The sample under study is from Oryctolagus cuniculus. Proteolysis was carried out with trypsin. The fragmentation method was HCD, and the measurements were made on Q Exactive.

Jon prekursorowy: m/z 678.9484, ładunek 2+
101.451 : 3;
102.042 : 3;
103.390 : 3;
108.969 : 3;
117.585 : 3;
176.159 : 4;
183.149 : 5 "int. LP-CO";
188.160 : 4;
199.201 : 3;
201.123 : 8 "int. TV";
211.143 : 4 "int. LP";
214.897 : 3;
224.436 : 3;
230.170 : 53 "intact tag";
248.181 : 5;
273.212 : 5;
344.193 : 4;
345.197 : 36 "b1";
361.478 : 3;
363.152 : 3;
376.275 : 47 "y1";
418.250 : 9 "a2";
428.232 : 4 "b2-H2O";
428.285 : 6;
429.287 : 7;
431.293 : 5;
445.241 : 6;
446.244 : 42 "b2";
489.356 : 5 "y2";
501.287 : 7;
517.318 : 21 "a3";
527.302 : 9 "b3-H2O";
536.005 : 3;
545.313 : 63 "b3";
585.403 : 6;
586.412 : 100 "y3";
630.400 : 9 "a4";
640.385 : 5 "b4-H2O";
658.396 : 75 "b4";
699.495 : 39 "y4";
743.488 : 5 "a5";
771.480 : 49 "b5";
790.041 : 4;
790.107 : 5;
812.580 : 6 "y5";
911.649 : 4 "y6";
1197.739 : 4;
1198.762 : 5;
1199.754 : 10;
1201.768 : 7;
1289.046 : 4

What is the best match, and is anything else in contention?
1. [+229.1629]-DTVILPIK[+229.1629] | 99%

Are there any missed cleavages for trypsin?
No site was missed.